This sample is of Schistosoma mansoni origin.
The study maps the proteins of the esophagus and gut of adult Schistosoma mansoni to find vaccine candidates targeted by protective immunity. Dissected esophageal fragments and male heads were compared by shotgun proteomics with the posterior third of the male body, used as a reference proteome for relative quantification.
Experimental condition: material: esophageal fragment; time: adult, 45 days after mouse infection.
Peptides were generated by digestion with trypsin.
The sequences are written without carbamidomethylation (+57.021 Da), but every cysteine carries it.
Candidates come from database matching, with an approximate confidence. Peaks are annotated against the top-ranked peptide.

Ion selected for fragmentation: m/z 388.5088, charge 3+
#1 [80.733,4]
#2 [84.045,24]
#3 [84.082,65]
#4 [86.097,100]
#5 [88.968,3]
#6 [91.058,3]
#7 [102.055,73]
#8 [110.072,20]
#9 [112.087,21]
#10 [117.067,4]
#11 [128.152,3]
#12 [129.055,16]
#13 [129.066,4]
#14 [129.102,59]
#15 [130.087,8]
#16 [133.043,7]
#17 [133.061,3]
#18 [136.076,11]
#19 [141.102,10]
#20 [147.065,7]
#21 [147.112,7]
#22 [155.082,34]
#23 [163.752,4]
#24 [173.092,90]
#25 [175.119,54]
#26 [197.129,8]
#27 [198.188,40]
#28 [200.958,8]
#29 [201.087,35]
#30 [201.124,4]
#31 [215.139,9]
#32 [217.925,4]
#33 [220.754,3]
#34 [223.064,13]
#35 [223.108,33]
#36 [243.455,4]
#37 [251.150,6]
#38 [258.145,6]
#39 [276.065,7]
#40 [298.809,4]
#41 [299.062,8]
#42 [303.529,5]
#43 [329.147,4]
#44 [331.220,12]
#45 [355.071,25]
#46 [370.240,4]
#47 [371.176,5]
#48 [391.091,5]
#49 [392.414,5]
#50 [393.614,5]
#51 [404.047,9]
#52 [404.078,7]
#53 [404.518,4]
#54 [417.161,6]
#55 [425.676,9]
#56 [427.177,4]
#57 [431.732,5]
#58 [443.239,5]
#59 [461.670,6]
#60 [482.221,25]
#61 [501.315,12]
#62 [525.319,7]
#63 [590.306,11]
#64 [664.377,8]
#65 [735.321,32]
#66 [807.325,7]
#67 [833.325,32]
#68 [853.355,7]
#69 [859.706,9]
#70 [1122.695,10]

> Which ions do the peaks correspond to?
y1 +R = 175.119, y2 +R = 331.220, y5 +CDE = 735.321, y6++ +D = 425.676, y7++ +I = 482.221, b2 +AE = 201.087, y3-NH3 = 443.239, y6-NH3 = 833.325, y6-NH3++ = 417.161, a2 = 173.092, DCD internal = 391.091, imm E-H2O = 84.045, imm L/I = 86.097, imm E = 102.055, imm R-NH3 = 112.087, imm C(cam) = 133.043

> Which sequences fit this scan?
AEIDCDERR
ID confidence: very strong

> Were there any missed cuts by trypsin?
Missed cleavages: 1; C-terminal to R8.

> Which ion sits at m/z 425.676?
At m/z 425.676: y6++, corresponding to the last 6 residues (DCDERR), charge 2+.

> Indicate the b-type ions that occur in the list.
b2.

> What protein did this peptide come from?
Filamin-related (A0A5K4F659), residues 2321 to 2329 (shared; other genes: 2).